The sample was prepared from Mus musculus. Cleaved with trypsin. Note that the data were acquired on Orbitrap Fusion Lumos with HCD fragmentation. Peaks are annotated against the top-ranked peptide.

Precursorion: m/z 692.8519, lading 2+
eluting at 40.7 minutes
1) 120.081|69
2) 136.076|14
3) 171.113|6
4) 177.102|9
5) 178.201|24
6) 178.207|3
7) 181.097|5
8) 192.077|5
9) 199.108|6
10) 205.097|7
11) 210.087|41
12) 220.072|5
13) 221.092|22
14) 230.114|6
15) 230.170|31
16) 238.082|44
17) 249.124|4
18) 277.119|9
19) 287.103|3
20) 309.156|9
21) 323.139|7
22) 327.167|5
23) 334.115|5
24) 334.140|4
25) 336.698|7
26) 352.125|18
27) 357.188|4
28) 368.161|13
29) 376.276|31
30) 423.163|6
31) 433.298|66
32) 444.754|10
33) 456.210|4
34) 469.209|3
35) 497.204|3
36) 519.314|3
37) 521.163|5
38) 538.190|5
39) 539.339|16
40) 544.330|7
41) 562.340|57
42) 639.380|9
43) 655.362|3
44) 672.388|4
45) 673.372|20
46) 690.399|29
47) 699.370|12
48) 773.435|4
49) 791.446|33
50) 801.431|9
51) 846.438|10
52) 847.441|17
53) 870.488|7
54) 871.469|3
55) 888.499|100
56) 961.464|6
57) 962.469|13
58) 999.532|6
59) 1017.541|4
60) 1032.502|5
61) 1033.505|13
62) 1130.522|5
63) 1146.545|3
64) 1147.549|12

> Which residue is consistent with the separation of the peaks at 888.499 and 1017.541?
They sit 129.042 apart, and that matches glutamate (E) (residue mass 129.043).

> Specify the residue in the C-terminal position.
Lysine [K].

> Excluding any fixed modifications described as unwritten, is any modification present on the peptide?
Yes, it is modified: a TMT 6/10/11-plex tag on K10.

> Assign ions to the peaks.
376.276 is y1 | 433.298 is y2 | 562.340 is y3 | 690.399 is y4 | 791.446 is y5 | 888.499 is y6 | 444.754 is y6(2+) | 1017.541 is y7 | 221.092 is b2 | 368.161 is b3 | 497.204 is b4 | 544.330 is y3-H2O | 672.388 is y4-H2O | 673.372 is y4-NH3 | 773.435 is y5-H2O | 870.488 is y6-H2O | 871.469 is y6-NH3 | 999.532 is y7-H2O | 469.209 is a4 | 171.113 is int PT-CO | 177.102 is int GF-CO | 181.097 is int PT-H2O | 199.108 is int PT | 205.097 is int GF | 230.114 is int TQ | 249.124 is int FE-CO | 277.119 is int FE | 309.156 is int PTQ-H2O | 327.167 is int PTQ | 334.140 is int GFE | 456.210 is int EPTQ | 120.081 is immonium F | 136.076 is immonium Y | 230.170 is intact tag

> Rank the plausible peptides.
1. YGFEPTQEGK(+229.16) (0.99)